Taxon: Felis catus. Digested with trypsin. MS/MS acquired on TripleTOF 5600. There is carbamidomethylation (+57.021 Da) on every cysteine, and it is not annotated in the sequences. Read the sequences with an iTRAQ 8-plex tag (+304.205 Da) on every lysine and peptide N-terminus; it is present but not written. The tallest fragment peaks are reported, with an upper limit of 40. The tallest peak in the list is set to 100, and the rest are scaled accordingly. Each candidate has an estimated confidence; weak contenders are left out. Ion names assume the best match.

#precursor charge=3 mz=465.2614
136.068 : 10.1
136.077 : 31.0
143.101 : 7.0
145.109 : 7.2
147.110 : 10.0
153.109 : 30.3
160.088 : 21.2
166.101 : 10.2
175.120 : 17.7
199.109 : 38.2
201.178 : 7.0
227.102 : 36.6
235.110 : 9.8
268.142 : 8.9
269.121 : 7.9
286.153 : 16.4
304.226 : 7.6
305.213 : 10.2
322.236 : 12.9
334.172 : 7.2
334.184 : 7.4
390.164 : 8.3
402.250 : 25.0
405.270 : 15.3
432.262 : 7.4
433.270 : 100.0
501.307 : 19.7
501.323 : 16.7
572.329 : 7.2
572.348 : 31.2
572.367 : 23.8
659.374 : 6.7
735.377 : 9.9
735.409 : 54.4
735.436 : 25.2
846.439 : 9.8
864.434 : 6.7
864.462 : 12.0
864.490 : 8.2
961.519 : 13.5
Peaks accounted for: 175.120 -> y1 | 402.250 -> y3 | 501.307 -> y4 | 572.348 -> y5 | 735.409 -> y6 | 864.462 -> y7 | 961.519 -> y8 | 433.270 -> b1 | 659.374 -> b3 | 286.153 -> y2-NH3 | 846.439 -> y7-H2O | 405.270 -> a1 | 199.109 -> internal-PE-CO | 227.102 -> internal-PE | 235.110 -> internal-YA | 136.077 -> imm(Y) | 305.213 -> whole tag
Peptide candidates:
  QPEYAVVQR (confidence 99%)
Elemental formula: C55[13C]7H100N17[15N]O18 | Monoisotopic mass: 1392.7668 Da | Explained intensity: 63% | Backbone bonds with an ion: 7 of 8 | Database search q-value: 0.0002 | Protein: Neuronal cell adhesion molecule (NRCAM, A0ABI7X4R3) | Species: Felis catus